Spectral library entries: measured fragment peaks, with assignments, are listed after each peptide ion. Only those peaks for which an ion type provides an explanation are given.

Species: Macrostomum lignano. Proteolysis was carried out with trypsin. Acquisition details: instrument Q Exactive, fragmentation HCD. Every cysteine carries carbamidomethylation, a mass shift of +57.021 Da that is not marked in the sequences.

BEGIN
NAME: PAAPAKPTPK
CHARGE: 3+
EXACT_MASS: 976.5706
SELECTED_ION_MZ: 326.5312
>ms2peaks
129.10/100(y1-H2O) 244.17/49(y2) 169.10/40(b2) 240.13/37(b3) 141.10/25(a2) 369.73/16(y7 2+) 337.19/13(b4) 221.64/12(y4 2+)
424.26/12(y4-H2O) 147.11/12(y1) 226.16/11(y2-H2O) 115.09/10(internal-AA-CO) 442.27/10(y4) 380.23/8(a5) 297.19/8(internal-PAK) 345.21/7(y3)
130.09/6(y1-NH3) 171.11/5(internal-PT-CO) 199.11/5(internal-PT) 408.22/5(b5) 360.72/5(y7-H2O 2+) 200.14/5(internal-AK) 641.40/4(y6) 738.45/4(y7)
181.10/4(internal-PT-H2O) 309.19/3(a4) 143.08/3(internal-AA) 495.29/3(internal-PAKPT) 398.24/3(internal-AKPT) 570.36/3(y5) 101.11/2(imm(K)) 311.17/2(internal-AAPA)
212.14/2(a3) 405.25/2(y8 2+)
END
Assignment confidence: 0.99

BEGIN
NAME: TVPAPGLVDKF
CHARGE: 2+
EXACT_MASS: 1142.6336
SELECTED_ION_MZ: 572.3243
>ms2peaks
173.13/100(a2) 120.08/46(imm(F)) 388.22/30(y7 2+) 775.44/30(y7) 482.26/21(internal-PGLVD) 201.12/19(b2) 268.17/18(internal-VPA) 367.23/12(internal-PGLV)
610.36/10(internal-PGLVDK) 226.12/8(internal-APG) 943.53/8(y9) 166.09/8(y1) 294.18/7(y2) 409.21/7(y3) 436.25/6(internal-PAPGL) 678.38/5(y6)
END
Assignment confidence: 0.99

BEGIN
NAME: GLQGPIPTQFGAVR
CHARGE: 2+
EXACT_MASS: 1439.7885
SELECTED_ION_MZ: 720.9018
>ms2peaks
875.47/100(y8) 101.07/37(imm(Q)) 1142.63/36(y11) 143.12/33(a2) 175.12/33(y1) 1085.61/28(y10) 171.11/19(b2) 438.24/17(y8 2+)
436.22/10(b5-NH3) 120.08/10(imm(F)) 356.19/9(b4) 549.31/9(y5) 299.17/8(b3) 327.17/8(internal-PTQ) 402.24/6(y4) 268.16/6(internal-GPI)
626.84/6(y12-H2O 2+) 677.37/6(y6) 858.44/5(y8-NH3) 778.42/5(y7)
END
Assignment confidence: 0.99